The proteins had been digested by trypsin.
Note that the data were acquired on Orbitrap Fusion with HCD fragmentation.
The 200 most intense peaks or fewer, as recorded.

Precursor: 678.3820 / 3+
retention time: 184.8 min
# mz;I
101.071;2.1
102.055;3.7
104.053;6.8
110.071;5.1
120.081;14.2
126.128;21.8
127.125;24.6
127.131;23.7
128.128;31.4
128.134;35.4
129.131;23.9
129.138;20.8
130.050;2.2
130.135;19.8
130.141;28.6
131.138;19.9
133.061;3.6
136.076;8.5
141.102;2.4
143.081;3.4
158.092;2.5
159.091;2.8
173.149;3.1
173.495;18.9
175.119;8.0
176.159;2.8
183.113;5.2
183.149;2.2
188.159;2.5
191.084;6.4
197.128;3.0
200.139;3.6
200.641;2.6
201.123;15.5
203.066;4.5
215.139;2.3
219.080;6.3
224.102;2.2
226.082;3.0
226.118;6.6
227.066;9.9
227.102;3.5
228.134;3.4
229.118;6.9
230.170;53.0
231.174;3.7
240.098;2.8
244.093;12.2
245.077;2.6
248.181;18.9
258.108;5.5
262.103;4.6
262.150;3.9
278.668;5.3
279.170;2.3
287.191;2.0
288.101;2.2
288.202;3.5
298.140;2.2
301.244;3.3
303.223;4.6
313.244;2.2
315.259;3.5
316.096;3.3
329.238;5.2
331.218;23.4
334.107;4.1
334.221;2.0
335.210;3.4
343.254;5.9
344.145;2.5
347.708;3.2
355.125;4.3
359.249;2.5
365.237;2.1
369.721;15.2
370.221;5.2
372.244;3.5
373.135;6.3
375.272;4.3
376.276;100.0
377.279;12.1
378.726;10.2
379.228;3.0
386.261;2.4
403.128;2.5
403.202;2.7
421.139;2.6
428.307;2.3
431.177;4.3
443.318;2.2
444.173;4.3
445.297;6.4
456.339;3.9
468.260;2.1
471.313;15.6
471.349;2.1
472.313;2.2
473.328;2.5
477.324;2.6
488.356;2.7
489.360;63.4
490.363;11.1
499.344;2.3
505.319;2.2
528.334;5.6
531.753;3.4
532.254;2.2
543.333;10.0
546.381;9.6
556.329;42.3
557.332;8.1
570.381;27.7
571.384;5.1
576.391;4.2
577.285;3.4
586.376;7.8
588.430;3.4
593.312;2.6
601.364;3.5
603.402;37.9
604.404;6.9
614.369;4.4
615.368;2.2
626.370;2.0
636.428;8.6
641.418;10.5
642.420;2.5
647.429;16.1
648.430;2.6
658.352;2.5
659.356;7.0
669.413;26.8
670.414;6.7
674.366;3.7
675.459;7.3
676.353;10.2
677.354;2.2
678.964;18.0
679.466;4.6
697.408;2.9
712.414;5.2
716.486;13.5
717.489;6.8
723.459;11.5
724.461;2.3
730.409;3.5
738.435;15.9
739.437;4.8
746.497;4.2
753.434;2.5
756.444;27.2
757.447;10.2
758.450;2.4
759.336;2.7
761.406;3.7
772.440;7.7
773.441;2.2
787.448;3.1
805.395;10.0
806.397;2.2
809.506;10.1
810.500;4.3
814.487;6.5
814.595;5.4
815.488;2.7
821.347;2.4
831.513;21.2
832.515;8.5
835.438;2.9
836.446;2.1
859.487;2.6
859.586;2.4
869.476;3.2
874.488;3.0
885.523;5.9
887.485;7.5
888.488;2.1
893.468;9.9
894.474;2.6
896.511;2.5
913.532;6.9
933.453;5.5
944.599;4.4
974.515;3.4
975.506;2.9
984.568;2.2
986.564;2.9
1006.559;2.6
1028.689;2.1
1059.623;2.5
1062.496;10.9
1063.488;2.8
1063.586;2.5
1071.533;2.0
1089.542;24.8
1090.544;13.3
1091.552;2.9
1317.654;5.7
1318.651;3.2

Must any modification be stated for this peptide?
Yes. Mods: a TMT 6/10/11-plex tag on the N-terminus and a TMT 6/10/11-plex tag on K14.

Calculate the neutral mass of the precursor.
Mass (neutral) 2032.124 Da, computed as (m/z − 1.00728) × 3.

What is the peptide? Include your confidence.
(+229.16)-TPQISMSDIDLNLK(+229.16)
P(correct): 99%

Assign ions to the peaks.
376.276 is y1 | 489.360 is y2 | 603.402 is y3 | 716.486 is y4 | 831.513 is y5 | 944.599 is y6 | 1059.623 is y7 | 331.218 is b1 | 556.329 is b3 | 669.413 is b4 | 756.444 is b5 | 887.485 is b6 | 974.515 is b7 | 1089.542 is b8 | 1317.654 is b10 | 359.249 is y1-NH3 | 471.349 is y2-H2O | 586.376 is y3-NH3 | 814.487 is y5-NH3 | 730.409 is y11-H2O 2+ | 738.435 is b5-H2O | 869.476 is b6-H2O | 1071.533 is b8-H2O | 303.223 is a1 | 528.334 is a3 | 641.418 is a4 | 859.487 is a6 | 183.113 is internal IS-H2O | 191.084 is internal SM-CO | 200.139 is internal LN-CO | 201.123 is internal IS | 203.066 is internal SD | 219.080 is internal SM | 226.118 is internal PQ | 228.134 is internal LN | 229.118 is internal DI | 316.096 is internal MSD-H2O | 334.107 is internal MSD | 344.145 is internal DID | 421.139 is internal SMSD | 431.177 is internal SDID | 101.071 is Imm-Q | 104.053 is Imm-M | 230.170 is tag ion | 126.128 is tag reporter | 127.125 is tag reporter | 127.131 is tag reporter | 128.128 is tag reporter | 128.134 is tag reporter | 129.131 is tag reporter | 129.138 is tag reporter | 130.135 is tag reporter | 130.141 is tag reporter | 131.138 is tag reporter | 231.174 is tag ion isotope | 377.279 is y1 isotope | 490.363 is y2 isotope | 557.332 is b3 isotope | 604.404 is y3 isotope | 642.420 is a4 isotope | 670.414 is b4 isotope | 717.489 is y4 isotope | 739.437 is b5-H2O isotope | 757.447 is b5 isotope | 758.450 is b5 2nd isotope | 815.488 is y5-NH3 isotope | 832.515 is y5 isotope | 888.488 is b6 isotope | 1090.544 is b8 isotope | 1091.552 is b8 2nd isotope | 1318.651 is b10 isotope
Likely also present: (+229.16)-VVDLLVIK(+229.16) [z=2] - 428.307 is b2 | 543.333 is b3 | 588.430 is y3 | 814.595 is y5 | 1028.689 is y7